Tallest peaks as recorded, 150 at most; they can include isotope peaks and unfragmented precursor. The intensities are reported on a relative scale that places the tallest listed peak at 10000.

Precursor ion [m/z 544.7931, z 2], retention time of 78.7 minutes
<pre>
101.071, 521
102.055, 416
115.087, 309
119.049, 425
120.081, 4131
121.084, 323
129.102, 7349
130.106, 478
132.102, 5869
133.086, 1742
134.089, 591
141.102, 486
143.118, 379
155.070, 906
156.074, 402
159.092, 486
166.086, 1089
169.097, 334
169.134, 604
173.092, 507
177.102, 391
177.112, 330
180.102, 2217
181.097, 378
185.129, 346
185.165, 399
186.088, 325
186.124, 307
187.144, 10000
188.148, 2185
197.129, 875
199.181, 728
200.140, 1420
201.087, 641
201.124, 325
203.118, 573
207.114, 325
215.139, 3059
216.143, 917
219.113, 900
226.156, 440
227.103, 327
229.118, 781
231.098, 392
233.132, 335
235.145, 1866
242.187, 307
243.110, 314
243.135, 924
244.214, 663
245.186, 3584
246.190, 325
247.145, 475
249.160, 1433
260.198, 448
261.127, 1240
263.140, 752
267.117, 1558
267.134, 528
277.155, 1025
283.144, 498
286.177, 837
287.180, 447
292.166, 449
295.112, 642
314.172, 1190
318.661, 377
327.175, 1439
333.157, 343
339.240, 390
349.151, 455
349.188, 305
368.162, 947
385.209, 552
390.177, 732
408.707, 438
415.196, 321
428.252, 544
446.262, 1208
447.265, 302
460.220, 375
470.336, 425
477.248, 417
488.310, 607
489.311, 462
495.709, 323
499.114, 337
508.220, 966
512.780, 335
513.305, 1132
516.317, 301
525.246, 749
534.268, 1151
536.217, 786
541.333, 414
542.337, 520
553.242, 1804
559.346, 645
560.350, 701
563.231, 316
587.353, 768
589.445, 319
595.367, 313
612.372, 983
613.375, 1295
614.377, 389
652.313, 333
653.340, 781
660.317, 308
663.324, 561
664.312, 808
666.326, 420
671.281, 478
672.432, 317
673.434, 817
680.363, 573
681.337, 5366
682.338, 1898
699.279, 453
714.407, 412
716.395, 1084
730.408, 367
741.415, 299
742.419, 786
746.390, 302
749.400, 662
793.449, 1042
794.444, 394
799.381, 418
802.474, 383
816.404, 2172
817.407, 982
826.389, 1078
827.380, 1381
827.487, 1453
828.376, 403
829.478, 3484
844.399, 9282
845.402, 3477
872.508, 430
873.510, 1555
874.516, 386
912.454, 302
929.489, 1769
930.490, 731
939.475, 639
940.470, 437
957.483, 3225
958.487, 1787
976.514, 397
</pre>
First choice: KYGQGFYLI [99%]
Formula: C54H77N11O13
Theoretical neutral mass: 1087.5702 Da
Precursor mass error: +1.3 ppm
Explained intensity: 36%
Protein's organism: Homo sapiens
Observed mass: 1087.572 Da
Order not fixed by the main ion series: K1-Y2
Marked peaks: 132.102: y1; 245.186: y2; 292.166: b2; 349.188: b3; 477.248: b4; 534.268: b5; 681.337: b6; 844.399: b7; 957.483: b8; 460.220: b4-NH3; 663.324: b6-H2O; 664.312: b6-NH3; 826.389: b7-H2O; 827.380: b7-NH3; 939.475: b8-H2O; 653.340: a6; 816.404: a7; 929.489: a8; 243.110: internal-GQG; 333.157: internal-QGF; 349.151: internal-YGQ; 368.162: internal-GFY; 390.177: internal-GQGF; 101.071: immonium Q; 120.081: immonium F; 121.084: immonium F isotope; 246.190: y2 isotope; 682.338: b6 isotope; 817.407: a7 isotope; 845.402: b7 isotope; 930.490: a8 isotope; 958.487: b8 isotope
Likely interfering peptide: TLAEIAKVEL (2+, m/z 543.82): 215.139: b2; 286.177: b3; 488.310: y4; 559.346: y5; 672.432: y6; 872.508: y8

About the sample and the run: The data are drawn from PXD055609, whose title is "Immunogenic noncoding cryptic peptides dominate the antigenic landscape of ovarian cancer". The specimen is from Homo sapiens. Conditions of this sample: clinical group: metastatic ovarian cancer; extract: HLA class I immunopeptidome. No protease step here; the peptides were measured undigested. The instrument in this experiment was Orbitrap Eclipse; ions were fragmented by HCD.